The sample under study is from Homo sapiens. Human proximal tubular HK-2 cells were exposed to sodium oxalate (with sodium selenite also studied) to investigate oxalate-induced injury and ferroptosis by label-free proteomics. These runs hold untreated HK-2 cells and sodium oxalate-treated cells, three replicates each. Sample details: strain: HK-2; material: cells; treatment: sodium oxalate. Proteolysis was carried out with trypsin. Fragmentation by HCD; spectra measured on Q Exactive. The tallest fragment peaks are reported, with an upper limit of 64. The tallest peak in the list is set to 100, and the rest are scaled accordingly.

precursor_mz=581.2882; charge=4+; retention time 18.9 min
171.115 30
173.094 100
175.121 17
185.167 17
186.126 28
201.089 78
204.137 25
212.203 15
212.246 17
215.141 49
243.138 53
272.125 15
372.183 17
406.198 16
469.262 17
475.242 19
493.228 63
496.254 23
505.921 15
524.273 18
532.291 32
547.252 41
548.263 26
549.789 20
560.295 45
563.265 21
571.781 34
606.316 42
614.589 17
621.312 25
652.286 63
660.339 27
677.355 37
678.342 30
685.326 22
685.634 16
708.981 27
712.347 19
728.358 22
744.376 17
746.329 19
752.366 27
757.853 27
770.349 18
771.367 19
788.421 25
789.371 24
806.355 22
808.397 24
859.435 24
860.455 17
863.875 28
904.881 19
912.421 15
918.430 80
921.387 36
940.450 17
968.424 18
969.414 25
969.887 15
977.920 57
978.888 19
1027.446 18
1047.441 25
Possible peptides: {"GAEGKPPGHSSHVLC(+57.02)MAISSDGK": "99%"}
Modifications: carbamidomethylation on C15; Molecular formula: C96H156N30O33S2; Precursor mass error: +14.8 ppm; Backbone bonds with an ion: 11 of 22; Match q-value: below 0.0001; Source protein: U3 small nucleolar RNA-interacting protein 2 (RRP9, O43818); Protein's organism: Homo sapiens; Observed mass: 2321.124 Da; Residues the ladder does not order: G1-K5, P6-S10, S11-H12, S20-D21, G22-K23
Peak assignments: 918.430: b10, 493.228: y5, 606.316: y6, 677.355: y7, 571.781: b12++, 186.126: y2-H2O, 757.853: b15++, 660.339: y7-NH3, 621.312: b13++, 204.137: y2, 808.397: y8, 806.355: y15-NH3++, 563.265: b12-NH3++, 968.424: y9, 940.450: y18++, 406.198: y4